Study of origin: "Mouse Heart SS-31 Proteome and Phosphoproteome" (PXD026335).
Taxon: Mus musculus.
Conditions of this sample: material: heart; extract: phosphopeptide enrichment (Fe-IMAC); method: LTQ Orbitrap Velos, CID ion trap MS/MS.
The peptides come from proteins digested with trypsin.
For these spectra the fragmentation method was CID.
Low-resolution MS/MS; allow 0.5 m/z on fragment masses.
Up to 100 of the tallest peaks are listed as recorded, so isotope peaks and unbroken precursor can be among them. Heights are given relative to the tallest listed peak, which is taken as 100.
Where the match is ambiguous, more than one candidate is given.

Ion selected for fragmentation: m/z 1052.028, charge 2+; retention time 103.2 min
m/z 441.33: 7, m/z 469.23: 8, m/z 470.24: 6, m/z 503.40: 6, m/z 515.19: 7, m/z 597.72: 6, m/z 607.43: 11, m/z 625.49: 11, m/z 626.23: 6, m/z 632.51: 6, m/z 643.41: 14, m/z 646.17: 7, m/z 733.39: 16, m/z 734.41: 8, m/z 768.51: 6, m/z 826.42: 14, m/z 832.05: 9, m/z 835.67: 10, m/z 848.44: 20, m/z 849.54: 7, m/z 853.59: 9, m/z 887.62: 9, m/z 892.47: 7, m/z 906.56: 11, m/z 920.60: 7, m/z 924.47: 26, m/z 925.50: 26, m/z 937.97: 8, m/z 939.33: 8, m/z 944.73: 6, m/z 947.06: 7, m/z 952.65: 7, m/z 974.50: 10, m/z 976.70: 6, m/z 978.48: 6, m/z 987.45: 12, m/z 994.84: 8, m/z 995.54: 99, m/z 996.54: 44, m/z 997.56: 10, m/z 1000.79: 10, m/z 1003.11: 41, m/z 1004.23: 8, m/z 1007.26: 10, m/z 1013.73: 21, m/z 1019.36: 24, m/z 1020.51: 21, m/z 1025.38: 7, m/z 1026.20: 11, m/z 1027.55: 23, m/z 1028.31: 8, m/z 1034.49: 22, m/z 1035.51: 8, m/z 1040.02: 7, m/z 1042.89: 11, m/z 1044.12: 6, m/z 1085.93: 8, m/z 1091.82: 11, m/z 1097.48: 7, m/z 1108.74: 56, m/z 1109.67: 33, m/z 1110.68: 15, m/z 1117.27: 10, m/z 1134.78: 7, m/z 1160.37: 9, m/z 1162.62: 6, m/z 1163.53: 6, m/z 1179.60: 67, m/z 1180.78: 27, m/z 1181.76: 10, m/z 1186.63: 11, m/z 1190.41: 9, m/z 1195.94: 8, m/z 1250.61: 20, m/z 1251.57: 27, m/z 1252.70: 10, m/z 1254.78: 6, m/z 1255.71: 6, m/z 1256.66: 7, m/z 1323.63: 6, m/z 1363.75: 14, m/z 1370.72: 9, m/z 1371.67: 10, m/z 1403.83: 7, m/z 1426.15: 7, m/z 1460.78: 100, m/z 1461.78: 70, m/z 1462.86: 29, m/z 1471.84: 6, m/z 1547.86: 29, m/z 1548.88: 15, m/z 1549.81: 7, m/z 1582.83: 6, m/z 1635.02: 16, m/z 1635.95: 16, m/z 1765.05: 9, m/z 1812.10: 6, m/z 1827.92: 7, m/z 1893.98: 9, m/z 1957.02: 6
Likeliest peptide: PLEESSPIAAIFDTENLEK - 99%
Theoretical neutral mass: 2102.0419 Da
Intensity explained: 47%
Bonds covered: 13 of 18
Species: Mus musculus
Neutral mass: 2102.041 Da
Residues the ladder does not order: P1-L2, A10-F12, N16-L17
Annotated peaks: y4 (503.40), y5 +E (632.51), y6 +T (733.39), y7 +D (848.44), y10 +AIF (1179.60), y11 +A (1250.61), y12 +I (1363.75), y13 +P (1460.78), y14 +S (1547.86), y17²⁺ +EES (947.06), b4 (469.23), b6 +SS (643.41), b8 +PI (853.59), b9 +A (924.47), b12 +AIF (1255.71), b13 +D (1370.72), b14 +T (1471.84), b17 +ENL (1827.92), b18 +E (1957.02), y10-NH3 (1162.62), y17-H2O²⁺ (937.97), b9-H2O (906.56), b15-H2O (1582.83), a4 (441.33), y8 or b10 (995.54), y9 or b11 (1108.74), parent-H2O²⁺ (1042.89), y6 M+1 (734.41), y7 M+1 (849.54), y10 M+1 (1180.78), y13 M+1 (1461.78), y14 M+1 (1548.88)